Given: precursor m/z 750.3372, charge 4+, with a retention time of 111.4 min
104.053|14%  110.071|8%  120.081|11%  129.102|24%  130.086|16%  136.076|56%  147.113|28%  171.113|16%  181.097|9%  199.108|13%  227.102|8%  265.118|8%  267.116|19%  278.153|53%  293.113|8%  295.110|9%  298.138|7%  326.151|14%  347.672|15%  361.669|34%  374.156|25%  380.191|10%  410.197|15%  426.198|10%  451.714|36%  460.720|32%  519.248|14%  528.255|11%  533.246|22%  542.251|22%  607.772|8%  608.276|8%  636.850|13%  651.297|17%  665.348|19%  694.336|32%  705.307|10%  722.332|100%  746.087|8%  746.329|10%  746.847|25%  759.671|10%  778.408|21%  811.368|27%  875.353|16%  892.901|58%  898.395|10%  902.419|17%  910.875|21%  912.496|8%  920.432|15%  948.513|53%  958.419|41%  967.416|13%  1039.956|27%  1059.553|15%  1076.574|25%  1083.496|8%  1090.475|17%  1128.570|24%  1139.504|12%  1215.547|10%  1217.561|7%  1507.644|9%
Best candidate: NHRDAGAPTYMYEFQYRPSFSSDMK (0.99)
Theoretical neutral mass: 2997.3174 Da
Mass error: +0.8 ppm
Share of listed intensity explained: 71%
Backbone bonds with an ion: 12 of 24
Source protein: Liver carboxylesterase 1 (CES1, P23141)
Organism: Homo sapiens
Neutral mass: 2997.320 Da
Residues the ladder does not order: N1-G6, F14-Q15, Y16-R17, P18-D23
Identified fragments: 147.11: y1, 278.15: y2, 898.40: y8, 1217.56: y10, 746.85: y12++, 811.37: y13++, 892.90: y14++, 958.42: y15++, 1039.96: y16++, 1090.48: y17++, 759.67: y18+++, 651.30: b6, 326.15: b6++, 722.33: b7, 361.67: b7++, 410.20: b8++, 920.43: b9, 460.72: b9++, 1083.50: b10, 542.25: b10++, 607.77: b11++, 129.10: y1-H2O, 130.09: y1-NH3, 705.31: b7-NH3, 902.42: b9-H2O, 451.71: b9-H2O++, 533.25: b10-H2O++, 694.34: a7, 171.11: int(PT-CO), 181.10: int(PT-H2O), 199.11: int(PT), 265.12: int(TY), 267.12: int(YM-CO), 293.11: int(YE), 295.11: int(YM), 104.05: imm M, 110.07: imm H, 120.08: imm F, 136.08: imm Y, 608.28: b11++ isotope

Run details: Origin (species): Homo sapiens. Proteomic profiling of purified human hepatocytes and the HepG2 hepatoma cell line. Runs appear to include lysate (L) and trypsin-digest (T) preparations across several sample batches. Sample conditions: method: Q Exactive, LC-MS/MS. Digestion of the proteins employed trypsin. How were the ions fragmented? By HCD.